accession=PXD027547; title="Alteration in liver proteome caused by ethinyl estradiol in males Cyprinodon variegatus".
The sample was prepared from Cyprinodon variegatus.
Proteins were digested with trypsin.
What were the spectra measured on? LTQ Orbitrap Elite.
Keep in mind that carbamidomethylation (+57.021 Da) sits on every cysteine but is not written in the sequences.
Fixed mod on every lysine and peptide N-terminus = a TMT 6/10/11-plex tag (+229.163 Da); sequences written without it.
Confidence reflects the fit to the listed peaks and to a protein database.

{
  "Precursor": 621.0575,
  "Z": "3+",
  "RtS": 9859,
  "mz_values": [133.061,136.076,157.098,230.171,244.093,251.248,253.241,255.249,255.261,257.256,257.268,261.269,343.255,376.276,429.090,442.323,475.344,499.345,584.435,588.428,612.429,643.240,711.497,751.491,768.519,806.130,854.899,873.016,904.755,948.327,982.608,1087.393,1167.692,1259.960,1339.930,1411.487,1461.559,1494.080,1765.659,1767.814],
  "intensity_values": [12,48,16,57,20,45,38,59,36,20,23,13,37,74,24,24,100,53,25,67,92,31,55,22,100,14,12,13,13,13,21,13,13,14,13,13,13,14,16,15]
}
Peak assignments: 376.28 y(1) | 475.34 y(2) | 588.43 y(3) | 751.49 y(4) | 343.26 b(1) | 442.32 b(2) | 499.35 b(3) | 612.43 b(4) | 711.50 b(5) | 768.52 b(6) | 982.61 b(8) | 584.44 a(4) | 157.10 int. VG | 244.09 int. DQ | 136.08 immonium Y | 230.17 tag ion
Leading candidate: IVGLVGVDQYLVK
Confidence in the match: 99%
Formula: C82[13C]8H151N17[15N]2O22; Calculated monoisotopic mass: 1860.1490 Da; Mass error: +0.9 ppm; Backbone bonds with an ion: 11 of 12; Specificity: one end was not made by the enzyme